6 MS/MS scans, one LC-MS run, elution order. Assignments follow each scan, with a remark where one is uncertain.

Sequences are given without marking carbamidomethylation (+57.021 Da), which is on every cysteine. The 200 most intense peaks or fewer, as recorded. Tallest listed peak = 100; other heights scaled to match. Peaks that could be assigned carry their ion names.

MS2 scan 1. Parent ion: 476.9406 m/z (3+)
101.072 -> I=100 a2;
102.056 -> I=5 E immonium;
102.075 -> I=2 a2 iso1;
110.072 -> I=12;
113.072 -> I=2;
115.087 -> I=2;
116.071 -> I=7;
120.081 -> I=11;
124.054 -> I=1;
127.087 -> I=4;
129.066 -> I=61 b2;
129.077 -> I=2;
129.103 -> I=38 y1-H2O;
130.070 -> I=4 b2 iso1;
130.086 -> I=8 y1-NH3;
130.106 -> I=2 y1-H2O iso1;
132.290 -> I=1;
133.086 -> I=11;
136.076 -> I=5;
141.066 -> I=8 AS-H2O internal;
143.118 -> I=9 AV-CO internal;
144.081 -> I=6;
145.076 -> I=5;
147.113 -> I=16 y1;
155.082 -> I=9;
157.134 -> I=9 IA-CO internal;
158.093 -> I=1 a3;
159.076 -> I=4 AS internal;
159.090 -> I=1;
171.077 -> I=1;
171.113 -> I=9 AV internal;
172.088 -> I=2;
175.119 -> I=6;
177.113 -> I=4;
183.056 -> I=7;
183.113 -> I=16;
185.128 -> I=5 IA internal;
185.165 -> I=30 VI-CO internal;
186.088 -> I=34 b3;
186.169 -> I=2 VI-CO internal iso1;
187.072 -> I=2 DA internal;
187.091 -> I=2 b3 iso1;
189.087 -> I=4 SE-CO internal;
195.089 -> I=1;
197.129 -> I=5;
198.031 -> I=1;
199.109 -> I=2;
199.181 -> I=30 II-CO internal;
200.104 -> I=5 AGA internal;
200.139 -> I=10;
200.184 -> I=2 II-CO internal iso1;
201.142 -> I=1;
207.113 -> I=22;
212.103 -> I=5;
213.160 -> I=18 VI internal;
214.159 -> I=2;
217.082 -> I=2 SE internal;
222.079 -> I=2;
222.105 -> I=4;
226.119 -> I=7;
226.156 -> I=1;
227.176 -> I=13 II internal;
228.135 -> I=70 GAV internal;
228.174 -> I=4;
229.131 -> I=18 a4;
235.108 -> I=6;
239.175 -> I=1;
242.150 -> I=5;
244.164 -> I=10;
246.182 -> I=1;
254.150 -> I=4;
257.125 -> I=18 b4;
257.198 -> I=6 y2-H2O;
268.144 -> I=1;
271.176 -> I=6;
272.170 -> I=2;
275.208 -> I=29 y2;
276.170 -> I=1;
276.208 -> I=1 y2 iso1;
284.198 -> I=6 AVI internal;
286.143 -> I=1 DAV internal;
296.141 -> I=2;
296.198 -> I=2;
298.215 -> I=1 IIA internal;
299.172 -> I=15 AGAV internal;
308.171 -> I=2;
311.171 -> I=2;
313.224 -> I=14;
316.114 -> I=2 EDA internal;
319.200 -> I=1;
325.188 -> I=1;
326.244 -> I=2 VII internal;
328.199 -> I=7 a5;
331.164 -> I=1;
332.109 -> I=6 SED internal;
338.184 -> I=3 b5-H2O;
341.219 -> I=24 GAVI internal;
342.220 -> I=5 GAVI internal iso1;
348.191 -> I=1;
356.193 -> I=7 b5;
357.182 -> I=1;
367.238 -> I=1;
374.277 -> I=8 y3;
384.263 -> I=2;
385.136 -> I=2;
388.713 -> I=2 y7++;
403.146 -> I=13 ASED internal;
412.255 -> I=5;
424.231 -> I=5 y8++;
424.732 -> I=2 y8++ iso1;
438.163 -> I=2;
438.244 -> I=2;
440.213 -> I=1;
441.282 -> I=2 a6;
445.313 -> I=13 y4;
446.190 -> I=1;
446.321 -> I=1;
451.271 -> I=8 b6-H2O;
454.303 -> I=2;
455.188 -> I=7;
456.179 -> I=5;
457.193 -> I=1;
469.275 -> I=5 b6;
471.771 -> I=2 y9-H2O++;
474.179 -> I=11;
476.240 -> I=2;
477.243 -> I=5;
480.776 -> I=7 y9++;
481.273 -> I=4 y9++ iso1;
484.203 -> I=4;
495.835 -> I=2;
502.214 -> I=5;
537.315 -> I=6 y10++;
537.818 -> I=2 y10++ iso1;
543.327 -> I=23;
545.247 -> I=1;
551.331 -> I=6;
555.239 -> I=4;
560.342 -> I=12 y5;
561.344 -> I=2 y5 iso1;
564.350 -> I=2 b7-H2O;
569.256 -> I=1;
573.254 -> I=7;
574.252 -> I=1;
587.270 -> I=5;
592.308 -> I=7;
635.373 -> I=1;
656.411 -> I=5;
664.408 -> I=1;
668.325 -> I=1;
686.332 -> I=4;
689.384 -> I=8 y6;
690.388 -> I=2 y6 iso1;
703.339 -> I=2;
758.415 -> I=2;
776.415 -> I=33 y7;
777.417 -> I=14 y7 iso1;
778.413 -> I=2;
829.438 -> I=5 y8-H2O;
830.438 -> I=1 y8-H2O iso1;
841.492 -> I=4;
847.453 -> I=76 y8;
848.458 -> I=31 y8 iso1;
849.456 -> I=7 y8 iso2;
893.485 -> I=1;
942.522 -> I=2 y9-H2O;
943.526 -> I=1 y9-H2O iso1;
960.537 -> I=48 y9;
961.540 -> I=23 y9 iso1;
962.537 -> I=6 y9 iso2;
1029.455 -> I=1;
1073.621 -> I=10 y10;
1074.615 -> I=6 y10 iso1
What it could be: {"GAGAVIIASEDAVKK": "high"}
Mods: none; Protein: 3-ketoacyl-CoA thiolase, mitochondrial (ACAA2, P42765); Residues: 256-270

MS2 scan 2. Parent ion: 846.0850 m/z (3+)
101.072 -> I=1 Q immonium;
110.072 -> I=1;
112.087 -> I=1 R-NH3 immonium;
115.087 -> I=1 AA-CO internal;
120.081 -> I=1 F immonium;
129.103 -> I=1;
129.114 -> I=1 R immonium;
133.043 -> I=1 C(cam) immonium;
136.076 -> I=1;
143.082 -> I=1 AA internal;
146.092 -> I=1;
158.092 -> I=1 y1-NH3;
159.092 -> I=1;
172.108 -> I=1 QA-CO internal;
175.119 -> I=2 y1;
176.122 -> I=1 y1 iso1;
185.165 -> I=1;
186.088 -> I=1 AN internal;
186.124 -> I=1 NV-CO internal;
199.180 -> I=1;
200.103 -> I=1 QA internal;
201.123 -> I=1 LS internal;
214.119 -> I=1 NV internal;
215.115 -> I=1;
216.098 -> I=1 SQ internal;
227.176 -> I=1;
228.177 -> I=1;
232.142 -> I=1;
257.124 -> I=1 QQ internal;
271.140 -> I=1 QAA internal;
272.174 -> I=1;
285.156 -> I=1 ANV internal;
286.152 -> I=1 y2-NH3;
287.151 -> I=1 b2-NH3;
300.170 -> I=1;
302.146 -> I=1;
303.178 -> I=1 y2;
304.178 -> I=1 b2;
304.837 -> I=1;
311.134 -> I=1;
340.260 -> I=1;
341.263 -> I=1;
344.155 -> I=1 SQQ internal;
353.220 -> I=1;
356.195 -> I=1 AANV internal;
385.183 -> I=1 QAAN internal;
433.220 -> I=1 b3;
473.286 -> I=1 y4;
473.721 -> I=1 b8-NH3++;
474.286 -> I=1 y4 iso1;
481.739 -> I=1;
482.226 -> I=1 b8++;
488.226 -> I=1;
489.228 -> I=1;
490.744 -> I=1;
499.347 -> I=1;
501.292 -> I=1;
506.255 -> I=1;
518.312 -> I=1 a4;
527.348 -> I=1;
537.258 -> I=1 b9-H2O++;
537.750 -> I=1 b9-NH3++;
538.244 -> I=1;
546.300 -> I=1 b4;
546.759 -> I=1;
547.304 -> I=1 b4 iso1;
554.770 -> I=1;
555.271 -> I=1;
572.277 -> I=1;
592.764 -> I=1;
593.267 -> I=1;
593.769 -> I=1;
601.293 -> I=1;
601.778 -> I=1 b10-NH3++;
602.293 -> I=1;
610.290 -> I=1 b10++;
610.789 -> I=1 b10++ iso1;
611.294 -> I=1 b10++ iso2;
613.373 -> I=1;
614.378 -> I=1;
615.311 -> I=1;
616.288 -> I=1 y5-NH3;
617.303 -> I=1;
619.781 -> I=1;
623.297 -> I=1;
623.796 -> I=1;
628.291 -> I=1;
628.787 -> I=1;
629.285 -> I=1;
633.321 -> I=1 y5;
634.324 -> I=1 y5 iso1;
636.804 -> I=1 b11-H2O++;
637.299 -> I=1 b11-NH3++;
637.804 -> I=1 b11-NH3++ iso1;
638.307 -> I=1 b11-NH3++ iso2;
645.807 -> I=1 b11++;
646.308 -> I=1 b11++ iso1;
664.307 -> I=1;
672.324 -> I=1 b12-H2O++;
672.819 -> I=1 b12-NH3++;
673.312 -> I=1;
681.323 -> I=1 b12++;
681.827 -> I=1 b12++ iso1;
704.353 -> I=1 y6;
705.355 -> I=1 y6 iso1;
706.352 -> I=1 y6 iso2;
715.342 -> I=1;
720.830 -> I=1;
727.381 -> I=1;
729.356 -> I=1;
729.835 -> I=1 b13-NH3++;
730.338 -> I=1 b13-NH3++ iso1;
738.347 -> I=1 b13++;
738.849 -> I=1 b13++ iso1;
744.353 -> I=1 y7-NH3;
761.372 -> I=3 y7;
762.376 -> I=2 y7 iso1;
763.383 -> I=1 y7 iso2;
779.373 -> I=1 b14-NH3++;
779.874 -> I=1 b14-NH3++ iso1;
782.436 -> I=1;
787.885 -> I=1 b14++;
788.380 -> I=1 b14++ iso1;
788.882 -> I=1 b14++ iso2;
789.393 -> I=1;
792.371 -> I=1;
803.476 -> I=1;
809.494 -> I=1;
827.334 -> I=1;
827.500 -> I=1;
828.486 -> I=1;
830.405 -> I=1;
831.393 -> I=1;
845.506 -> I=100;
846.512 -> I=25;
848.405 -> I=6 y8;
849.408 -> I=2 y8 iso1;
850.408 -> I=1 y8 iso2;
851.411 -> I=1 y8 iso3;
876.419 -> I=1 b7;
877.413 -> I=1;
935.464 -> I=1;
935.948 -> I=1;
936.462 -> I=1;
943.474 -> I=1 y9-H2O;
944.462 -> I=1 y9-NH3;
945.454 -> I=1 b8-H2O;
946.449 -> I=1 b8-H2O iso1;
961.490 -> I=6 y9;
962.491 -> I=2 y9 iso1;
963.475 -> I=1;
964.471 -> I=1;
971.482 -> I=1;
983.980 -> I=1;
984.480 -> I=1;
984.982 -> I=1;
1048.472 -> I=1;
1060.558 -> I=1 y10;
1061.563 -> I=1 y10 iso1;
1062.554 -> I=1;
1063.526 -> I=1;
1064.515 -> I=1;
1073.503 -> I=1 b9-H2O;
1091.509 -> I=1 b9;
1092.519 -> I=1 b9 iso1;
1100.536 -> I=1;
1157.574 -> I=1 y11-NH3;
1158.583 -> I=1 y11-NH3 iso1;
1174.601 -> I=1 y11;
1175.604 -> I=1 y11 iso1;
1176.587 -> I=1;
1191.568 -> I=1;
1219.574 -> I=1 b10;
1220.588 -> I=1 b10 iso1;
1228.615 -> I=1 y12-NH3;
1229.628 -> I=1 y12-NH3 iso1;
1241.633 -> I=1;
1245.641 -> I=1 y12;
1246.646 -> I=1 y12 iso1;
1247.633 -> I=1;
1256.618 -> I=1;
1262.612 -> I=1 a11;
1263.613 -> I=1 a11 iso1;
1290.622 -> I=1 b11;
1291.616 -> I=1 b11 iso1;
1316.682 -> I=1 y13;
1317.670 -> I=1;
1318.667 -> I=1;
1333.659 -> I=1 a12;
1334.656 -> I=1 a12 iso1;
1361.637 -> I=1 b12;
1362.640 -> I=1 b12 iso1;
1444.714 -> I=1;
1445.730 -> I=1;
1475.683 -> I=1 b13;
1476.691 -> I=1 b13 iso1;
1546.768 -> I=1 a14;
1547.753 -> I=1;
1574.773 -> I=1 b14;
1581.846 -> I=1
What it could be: {"FRELSENSQQAANVLSGACGLQR as its M+1 isotope": "fairly high"}
Mods: only the fixed ones; Protein: Acyl-coenzyme A synthetase ACSM2A, mitochondrial (ACSM2A, Q08AH3); Residues: 83-105

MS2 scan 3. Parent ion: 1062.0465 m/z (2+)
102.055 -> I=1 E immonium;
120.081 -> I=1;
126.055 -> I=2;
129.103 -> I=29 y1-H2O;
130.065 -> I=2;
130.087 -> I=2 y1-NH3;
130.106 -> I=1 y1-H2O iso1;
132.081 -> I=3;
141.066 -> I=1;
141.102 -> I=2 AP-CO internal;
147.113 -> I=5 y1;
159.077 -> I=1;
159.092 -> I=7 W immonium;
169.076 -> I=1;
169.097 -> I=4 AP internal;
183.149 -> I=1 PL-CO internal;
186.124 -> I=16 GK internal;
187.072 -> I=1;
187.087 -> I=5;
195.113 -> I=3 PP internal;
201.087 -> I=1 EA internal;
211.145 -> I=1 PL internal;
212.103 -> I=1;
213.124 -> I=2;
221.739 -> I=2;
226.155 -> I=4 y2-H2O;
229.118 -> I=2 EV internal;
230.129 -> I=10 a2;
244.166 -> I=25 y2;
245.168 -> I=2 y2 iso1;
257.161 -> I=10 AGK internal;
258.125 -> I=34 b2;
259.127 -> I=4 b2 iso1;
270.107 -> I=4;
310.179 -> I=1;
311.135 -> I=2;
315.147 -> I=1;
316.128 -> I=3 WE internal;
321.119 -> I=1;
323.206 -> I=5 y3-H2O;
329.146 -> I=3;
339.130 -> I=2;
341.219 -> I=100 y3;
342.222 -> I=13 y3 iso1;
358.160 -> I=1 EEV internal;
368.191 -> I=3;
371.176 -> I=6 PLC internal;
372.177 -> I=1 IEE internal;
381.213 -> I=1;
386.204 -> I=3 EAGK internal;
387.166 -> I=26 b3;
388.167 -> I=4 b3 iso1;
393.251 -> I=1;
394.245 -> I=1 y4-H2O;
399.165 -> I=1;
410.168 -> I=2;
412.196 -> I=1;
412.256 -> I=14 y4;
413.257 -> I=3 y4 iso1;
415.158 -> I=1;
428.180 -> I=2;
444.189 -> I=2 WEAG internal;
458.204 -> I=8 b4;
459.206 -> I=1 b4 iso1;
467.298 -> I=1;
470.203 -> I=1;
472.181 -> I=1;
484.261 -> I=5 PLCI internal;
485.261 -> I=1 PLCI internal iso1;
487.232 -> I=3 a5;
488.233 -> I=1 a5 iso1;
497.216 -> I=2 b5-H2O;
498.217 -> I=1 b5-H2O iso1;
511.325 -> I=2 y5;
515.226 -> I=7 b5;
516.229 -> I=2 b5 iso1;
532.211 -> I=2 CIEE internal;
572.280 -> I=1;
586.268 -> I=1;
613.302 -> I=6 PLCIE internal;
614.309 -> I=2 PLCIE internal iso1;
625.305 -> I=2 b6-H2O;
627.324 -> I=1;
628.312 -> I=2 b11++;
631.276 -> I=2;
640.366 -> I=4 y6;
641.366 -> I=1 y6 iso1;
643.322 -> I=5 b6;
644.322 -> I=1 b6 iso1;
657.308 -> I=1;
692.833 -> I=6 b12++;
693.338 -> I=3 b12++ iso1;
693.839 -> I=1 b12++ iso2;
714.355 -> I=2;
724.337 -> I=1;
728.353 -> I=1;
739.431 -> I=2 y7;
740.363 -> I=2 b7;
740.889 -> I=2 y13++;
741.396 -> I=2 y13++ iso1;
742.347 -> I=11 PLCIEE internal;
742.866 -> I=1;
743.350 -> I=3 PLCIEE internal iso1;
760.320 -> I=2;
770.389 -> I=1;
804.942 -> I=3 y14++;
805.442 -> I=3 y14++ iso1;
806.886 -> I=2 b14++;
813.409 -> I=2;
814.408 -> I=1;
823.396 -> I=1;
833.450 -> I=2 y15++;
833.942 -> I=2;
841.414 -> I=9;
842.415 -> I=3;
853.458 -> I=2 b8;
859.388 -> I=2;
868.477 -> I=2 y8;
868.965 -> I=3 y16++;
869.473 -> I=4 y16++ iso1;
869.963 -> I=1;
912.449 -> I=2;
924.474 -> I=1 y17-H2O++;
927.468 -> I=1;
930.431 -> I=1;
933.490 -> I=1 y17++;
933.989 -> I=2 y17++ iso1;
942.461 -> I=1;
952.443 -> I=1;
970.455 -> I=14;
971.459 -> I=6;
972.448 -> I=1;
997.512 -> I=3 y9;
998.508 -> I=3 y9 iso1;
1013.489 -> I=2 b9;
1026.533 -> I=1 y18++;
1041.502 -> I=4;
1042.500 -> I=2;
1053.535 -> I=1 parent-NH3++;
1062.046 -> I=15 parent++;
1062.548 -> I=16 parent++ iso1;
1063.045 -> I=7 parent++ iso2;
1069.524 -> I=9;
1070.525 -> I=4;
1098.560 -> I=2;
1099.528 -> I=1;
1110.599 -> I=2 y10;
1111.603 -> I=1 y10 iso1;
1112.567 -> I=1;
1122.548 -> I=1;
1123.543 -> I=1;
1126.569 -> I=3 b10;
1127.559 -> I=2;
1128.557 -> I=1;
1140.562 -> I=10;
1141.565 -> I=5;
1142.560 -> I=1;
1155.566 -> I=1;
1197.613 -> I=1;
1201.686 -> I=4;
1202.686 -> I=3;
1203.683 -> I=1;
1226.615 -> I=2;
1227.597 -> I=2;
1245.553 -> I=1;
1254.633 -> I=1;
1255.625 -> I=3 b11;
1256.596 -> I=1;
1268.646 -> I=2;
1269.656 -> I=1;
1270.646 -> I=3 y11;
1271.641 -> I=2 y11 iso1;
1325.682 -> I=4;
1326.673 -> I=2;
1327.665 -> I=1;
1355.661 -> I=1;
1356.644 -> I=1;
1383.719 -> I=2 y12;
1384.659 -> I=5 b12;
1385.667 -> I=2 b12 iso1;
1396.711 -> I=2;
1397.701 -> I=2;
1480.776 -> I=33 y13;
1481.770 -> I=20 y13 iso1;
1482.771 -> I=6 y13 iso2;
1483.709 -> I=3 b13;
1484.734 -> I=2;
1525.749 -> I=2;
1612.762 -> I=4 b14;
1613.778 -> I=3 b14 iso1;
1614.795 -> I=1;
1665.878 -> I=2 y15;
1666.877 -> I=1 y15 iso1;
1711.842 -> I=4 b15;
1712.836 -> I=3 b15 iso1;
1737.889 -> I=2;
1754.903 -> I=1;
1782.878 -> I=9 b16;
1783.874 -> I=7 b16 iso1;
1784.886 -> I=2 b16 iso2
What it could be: {"AWEAGKPLCIEEVEVAPPK": "high"}
Mods: only the fixed ones; Protein: All-trans-retinol dehydrogenase [NAD(+)] ADH4 (ADH4, P08319); Residues: 15-33

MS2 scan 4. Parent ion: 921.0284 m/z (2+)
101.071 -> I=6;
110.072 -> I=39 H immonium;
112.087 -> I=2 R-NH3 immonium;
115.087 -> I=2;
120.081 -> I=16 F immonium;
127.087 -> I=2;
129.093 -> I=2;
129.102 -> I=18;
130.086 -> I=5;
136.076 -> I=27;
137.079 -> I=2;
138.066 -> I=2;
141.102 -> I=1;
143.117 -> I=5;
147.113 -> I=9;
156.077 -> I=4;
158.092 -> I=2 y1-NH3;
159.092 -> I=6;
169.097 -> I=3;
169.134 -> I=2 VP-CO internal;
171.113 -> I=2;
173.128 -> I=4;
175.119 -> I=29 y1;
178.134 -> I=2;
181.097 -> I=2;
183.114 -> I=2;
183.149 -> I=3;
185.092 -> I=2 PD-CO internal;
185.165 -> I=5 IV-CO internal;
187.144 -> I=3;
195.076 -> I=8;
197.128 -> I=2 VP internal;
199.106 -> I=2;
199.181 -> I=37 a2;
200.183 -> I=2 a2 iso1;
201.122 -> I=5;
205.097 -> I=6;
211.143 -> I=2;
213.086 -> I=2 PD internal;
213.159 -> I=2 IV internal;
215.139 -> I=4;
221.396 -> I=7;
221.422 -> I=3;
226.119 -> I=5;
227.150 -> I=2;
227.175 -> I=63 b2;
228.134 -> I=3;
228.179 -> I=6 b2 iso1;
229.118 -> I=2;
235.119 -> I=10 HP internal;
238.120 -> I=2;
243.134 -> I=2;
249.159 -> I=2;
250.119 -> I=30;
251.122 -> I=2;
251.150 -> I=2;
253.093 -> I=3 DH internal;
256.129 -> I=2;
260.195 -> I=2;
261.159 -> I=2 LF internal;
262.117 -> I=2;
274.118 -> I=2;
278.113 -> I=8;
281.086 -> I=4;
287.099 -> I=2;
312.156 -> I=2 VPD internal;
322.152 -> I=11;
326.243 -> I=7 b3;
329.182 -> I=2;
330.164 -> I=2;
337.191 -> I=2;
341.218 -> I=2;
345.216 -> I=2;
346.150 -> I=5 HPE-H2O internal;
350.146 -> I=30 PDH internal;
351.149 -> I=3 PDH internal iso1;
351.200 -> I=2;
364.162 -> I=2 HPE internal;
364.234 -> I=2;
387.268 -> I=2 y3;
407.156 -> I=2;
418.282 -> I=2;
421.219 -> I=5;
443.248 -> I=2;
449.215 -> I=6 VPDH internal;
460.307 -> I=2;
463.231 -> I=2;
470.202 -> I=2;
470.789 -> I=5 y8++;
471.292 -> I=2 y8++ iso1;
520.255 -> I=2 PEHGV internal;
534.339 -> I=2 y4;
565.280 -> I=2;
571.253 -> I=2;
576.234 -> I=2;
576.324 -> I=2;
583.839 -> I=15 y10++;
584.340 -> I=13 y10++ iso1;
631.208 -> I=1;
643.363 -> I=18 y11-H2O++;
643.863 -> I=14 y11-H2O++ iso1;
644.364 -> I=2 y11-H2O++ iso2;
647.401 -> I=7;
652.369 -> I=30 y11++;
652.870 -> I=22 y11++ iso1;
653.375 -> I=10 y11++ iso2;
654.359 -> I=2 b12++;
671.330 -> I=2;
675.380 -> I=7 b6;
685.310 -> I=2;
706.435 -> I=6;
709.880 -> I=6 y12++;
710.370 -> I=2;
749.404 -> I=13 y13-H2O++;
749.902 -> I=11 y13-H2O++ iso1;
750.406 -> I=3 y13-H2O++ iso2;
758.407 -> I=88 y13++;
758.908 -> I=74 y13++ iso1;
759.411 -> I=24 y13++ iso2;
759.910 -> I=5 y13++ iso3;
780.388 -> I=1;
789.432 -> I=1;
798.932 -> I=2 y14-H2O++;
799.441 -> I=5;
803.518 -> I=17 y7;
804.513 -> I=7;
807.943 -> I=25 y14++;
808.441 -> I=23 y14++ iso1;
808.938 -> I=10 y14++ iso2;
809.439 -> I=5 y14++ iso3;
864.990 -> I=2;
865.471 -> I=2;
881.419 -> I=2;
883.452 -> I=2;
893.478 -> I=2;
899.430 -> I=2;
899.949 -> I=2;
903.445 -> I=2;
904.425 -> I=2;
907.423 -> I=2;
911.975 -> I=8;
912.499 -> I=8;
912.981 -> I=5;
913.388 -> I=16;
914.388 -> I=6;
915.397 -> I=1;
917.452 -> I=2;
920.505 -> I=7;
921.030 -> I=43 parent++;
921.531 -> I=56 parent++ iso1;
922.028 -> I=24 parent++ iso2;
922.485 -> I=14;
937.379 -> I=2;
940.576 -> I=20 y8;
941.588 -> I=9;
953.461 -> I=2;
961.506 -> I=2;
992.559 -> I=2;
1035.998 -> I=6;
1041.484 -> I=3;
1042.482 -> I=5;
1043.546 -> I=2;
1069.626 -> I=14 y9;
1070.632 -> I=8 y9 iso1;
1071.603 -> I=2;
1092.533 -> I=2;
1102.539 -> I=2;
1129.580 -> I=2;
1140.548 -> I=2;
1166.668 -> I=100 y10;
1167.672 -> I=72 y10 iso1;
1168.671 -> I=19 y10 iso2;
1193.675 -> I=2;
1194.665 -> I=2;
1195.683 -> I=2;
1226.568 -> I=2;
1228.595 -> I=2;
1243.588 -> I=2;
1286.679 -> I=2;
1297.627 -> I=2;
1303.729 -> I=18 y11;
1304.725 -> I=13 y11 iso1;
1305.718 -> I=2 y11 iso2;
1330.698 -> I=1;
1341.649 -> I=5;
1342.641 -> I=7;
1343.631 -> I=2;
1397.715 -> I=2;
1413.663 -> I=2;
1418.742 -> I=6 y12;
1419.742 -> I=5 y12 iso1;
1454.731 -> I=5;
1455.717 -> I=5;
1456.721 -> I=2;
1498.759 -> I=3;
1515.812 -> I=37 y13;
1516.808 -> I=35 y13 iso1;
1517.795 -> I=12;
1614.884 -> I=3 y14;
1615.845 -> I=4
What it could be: {"LIVPDHPEHGVLFLVR": "high"}
Mods: none; Protein: VPS35 endosomal protein-sorting factor-like (VPS35L, Q7Z3J2); Residues: 784-799

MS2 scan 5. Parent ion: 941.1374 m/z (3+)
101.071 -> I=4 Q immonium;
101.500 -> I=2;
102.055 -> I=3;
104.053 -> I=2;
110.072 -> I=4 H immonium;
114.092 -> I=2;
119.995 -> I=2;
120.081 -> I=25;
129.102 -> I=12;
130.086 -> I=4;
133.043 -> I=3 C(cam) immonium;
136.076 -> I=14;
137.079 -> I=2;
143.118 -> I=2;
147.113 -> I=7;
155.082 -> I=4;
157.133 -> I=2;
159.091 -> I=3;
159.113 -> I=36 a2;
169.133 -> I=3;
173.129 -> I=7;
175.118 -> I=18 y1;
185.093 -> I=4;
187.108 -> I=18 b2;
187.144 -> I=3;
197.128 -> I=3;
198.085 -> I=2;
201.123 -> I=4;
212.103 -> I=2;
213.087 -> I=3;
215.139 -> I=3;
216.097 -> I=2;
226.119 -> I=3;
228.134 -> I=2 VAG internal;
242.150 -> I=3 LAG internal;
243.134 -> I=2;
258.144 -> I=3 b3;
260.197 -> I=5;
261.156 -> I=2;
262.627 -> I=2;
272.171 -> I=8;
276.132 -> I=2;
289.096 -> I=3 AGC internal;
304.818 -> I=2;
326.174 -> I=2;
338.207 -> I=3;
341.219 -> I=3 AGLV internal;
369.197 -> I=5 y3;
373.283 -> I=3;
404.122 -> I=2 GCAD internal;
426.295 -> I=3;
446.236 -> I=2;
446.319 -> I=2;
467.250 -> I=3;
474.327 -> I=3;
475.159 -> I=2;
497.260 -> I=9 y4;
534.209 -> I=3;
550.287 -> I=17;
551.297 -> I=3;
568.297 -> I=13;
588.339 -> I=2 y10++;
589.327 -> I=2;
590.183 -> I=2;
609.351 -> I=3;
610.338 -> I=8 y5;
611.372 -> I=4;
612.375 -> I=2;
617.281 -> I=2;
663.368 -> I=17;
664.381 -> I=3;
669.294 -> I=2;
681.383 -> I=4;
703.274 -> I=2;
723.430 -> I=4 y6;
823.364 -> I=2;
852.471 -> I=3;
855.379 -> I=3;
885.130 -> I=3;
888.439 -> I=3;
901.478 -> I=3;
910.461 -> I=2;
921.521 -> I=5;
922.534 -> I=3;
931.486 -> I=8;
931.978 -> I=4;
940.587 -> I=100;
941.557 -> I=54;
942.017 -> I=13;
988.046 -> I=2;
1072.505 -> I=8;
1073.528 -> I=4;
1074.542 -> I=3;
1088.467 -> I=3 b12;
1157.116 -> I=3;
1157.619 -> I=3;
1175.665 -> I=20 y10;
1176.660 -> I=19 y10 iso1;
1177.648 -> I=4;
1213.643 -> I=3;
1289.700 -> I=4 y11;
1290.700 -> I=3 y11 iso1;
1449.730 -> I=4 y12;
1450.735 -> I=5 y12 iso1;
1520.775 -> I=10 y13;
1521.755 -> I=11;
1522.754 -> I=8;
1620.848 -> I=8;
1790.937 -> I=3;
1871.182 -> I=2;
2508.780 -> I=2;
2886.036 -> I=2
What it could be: {"SVAGCADDALAGLVACNPNLQLLQGHR as its M+1 isotope": "low", "SVAGCADDALAGLVACN[+0.9840]PNLQLLQGHR": "low"}
Protein: Triokinase/FMN cyclase (TKFC, Q3LXA3); Residues: 9-35

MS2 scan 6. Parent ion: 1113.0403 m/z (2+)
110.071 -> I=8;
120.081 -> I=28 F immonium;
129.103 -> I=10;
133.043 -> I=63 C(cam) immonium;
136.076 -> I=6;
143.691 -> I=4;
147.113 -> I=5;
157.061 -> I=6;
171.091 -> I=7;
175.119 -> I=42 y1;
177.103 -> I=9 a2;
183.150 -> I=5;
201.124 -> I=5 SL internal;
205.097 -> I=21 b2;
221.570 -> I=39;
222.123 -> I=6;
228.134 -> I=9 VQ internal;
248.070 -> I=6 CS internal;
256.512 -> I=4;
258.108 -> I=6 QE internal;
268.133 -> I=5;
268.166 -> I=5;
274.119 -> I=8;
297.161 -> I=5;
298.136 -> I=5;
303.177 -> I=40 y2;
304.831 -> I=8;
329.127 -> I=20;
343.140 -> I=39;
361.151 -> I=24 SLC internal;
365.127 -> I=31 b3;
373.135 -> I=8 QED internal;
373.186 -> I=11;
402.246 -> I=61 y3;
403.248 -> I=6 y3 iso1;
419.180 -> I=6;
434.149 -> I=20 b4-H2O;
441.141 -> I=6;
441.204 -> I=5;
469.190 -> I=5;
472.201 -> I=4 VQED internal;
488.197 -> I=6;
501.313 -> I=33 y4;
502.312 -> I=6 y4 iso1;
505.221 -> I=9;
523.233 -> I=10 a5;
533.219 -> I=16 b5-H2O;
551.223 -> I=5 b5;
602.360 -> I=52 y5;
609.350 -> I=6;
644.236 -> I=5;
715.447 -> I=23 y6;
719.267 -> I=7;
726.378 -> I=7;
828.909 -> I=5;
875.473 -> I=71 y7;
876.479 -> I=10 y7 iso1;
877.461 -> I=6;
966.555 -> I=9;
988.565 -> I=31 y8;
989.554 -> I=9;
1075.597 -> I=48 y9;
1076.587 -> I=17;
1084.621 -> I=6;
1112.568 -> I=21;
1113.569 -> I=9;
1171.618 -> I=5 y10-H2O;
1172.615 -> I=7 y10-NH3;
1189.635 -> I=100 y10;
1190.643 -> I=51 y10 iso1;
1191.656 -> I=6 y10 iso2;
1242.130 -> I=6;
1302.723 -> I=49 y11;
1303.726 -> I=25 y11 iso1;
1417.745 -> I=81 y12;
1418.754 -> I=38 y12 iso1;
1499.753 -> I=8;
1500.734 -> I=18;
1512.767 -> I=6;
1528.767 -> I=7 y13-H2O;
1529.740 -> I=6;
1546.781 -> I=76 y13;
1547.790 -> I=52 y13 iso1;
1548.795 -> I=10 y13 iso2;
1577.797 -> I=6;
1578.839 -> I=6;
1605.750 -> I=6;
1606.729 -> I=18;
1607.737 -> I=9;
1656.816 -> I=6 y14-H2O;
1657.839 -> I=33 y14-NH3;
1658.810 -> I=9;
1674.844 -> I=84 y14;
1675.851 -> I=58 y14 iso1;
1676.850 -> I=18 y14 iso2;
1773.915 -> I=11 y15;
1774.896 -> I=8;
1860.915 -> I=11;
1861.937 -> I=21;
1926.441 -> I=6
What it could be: {"GFCSVQEDINSLCLTVVQR": "high"}
Mods: only the fixed ones; Protein: Hydroxymethylglutaryl-CoA synthase, mitochondrial (HMGCS2, P54868); Residues: 94-112

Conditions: Sample source (organism): Homo sapiens. Recorded for this sample: material: liver tissue; method: LC-MS/MS, Q Exactive HF. Peptides were fragmented with HCD.